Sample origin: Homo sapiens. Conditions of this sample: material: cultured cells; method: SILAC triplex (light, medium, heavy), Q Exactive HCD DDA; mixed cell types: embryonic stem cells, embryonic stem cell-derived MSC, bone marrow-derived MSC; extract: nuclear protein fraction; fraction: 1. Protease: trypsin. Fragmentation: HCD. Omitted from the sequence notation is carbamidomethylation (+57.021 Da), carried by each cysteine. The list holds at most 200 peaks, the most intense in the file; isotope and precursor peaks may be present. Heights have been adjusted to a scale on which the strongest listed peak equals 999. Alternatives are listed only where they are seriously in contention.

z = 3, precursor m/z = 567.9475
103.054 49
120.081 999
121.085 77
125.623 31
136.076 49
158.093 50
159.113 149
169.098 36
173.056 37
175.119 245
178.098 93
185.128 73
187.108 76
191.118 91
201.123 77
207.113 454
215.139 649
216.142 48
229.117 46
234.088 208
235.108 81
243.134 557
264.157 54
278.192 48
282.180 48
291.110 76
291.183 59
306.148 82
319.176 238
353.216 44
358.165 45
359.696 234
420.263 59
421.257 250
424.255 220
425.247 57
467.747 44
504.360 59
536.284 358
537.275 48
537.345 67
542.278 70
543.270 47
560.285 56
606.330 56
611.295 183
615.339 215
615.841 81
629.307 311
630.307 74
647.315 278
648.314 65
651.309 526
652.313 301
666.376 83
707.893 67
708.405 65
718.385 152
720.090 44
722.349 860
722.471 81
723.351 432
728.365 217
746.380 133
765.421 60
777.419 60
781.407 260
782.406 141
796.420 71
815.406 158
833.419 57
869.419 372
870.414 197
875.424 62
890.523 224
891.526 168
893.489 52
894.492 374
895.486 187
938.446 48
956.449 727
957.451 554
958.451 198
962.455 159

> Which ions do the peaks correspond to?
y1: 175.12
y3: 421.26
y4: 536.28
y5: 651.31
y6: 722.35
y7: 869.42
y8: 956.45
b6: 647.32
b7: 746.38
b8: 833.42
y1-NH3: 158.09
y8-H2O: 938.45
b7-H2O: 728.37
b8-H2O: 815.41
b9-H2O: 962.46
internal-SV-CO: 159.11
internal-SV-H2O: 169.10
internal-SV: 187.11
internal-SF-CO: 207.11
internal-SF: 235.11
internal-SFA: 306.15
Imm-F: 120.08
Imm-Y: 136.08
Imm-F isotope: 121.09
b6 isotope: 648.31
y5 isotope: 652.31
y6 isotope: 723.35
y8 isotope: 957.45
y8 2nd isotope: 958.45

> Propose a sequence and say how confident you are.
(+42.01)-LYGPSSVSFADDFVR (highly likely)